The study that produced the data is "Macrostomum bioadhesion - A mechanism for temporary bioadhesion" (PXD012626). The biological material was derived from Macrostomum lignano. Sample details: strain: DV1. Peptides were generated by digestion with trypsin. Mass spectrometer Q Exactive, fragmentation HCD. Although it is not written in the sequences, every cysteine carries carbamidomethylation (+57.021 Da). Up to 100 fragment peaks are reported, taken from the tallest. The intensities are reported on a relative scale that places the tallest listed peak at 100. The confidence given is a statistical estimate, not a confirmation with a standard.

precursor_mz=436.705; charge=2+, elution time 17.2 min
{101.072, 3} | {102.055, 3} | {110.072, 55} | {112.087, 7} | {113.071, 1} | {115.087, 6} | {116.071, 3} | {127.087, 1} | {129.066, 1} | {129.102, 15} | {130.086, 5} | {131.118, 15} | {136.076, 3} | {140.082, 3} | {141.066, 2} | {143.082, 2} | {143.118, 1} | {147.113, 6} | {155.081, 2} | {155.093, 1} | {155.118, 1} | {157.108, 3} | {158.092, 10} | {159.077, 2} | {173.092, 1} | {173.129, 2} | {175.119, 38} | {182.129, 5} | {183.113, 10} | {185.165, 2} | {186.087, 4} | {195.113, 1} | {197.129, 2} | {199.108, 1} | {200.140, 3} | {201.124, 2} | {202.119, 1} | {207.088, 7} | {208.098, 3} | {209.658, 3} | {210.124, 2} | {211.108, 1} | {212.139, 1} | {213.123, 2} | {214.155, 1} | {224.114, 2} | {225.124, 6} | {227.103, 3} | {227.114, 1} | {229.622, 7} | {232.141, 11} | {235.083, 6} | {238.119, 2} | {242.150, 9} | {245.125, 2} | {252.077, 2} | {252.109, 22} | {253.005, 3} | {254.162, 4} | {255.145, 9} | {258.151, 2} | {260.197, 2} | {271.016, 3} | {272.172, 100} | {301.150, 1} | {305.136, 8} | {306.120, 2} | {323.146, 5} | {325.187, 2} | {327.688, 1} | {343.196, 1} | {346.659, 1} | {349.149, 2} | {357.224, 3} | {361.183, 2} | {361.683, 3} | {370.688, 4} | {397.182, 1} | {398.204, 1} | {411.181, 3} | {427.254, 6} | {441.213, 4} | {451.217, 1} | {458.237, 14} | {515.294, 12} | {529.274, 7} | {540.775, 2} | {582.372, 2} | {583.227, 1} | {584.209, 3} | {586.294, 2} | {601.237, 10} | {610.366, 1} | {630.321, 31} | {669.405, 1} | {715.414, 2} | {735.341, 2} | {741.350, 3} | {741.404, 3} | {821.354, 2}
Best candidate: HNAYDPR
Chance of being right: 0.95
Formula: C37H53N13O12
Monoisotopic mass: 871.3937 Da
Cleavages seen: 5 of 6
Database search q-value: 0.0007
Order not shown by the fragments: Y4-D5
Peaks accounted for:
175.12,y1
272.17,y2
735.34,y6
252.11,b2
323.15,b3
601.24,b5
157.11,y1-H2O
158.09,y1-NH3
254.16,y2-H2O
255.15,y2-NH3
235.08,b2-NH3
305.14,b3-H2O
306.12,b3-NH3
583.23,b5-H2O
584.21,b5-NH3
224.11,a2
186.09,int(NA)
349.15,int(NAY)
110.07,imm H
112.09,imm R-NH3
136.08,imm Y